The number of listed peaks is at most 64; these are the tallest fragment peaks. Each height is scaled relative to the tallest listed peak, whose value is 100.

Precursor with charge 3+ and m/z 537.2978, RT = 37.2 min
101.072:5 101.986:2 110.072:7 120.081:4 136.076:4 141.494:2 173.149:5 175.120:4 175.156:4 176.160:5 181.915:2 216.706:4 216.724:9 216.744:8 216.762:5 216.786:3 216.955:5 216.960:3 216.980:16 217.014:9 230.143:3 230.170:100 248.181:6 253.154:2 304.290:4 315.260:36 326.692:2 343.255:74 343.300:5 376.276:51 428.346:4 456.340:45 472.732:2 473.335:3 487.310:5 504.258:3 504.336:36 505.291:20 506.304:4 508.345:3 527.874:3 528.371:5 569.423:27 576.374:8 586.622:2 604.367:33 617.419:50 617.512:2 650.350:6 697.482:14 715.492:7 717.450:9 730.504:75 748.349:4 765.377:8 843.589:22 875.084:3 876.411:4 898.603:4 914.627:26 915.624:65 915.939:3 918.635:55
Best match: [+229.1629]-FQVLQDNC[+57.0215]K[+229.1629], probability 99%
Modifications: a TMT 6/10/11-plex tag on the N-terminus, carbamidomethylation on C8 and a TMT 6/10/11-plex tag on K9
Chemical formula: C65[13C]8H118N16[15N]2O20S
Theoretical neutral mass: 1608.8700 Da
Matched intensity: 25%
Protein match: Activating signal cointegrator 1 complex subunit 3 (Ascc3, F1LPQ2)
Organism: Rattus norvegicus
Annotation: 376.276 [y(1)], 650.350 [y(3)], 765.377 [y(4)], 604.367 [b(3)], 717.450 [b(4)], 748.349 [y(4)-17], 876.411 [y(5)-17], 576.374 [a(3)], 101.072 [imm(Q)], 120.081 [imm(F)], 230.170 [whole tag]

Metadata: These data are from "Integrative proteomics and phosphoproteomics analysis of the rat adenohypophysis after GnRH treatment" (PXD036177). The sample is from Rattus norvegicus. Sample conditions: material: adenohypophysis; multiplexed conditions: negative control and GnRH (gonadorelin) treated. Proteolysis: trypsin. Fragmentation by HCD; spectra measured on Q Exactive HF.